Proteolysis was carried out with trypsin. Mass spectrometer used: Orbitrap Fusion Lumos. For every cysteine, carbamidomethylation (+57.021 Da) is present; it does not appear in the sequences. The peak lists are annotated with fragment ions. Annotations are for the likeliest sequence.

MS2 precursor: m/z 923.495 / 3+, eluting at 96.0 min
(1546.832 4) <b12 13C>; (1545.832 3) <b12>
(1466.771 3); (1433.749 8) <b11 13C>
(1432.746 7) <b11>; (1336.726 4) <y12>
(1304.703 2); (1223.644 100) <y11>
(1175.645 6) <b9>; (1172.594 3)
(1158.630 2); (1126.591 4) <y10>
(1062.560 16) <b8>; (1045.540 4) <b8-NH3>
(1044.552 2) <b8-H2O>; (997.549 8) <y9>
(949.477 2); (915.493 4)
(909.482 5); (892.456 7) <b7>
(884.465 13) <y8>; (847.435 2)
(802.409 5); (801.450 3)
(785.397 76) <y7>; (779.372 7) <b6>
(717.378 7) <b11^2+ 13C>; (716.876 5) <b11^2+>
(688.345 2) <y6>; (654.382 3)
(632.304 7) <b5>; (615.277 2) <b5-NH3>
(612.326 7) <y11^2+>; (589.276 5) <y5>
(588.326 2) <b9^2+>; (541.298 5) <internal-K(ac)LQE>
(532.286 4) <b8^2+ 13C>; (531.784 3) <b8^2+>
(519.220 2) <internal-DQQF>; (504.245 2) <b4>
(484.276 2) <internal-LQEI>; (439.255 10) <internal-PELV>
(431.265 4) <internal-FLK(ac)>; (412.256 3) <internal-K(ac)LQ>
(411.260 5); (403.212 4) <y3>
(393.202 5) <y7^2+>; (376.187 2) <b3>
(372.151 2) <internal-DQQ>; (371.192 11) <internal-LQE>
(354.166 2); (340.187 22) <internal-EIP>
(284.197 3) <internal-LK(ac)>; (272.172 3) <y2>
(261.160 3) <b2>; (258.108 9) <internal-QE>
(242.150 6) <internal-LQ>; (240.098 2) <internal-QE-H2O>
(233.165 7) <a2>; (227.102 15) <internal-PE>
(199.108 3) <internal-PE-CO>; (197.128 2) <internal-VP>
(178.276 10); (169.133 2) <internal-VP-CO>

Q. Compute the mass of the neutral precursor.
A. The value is 2767.463 Da, the product of (m/z − 1.00728) and 3.

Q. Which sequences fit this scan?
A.
1. FIDQQFLK(ac)LQEIPELVPVGEMPR	good

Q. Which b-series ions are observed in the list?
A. b2, b3, b4, b5, b6, b7, b8, b9, b11 and b12.

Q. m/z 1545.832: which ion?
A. m/z 1545.832, ion b12, the first 12 residues (FIDQQFLKLQEI), charge 1+.

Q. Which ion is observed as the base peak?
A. The peak at m/z 1223.644 is y11: the last 11 residues (PELVPVGEMPR), charge 1+.

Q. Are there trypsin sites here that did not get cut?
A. None were missed.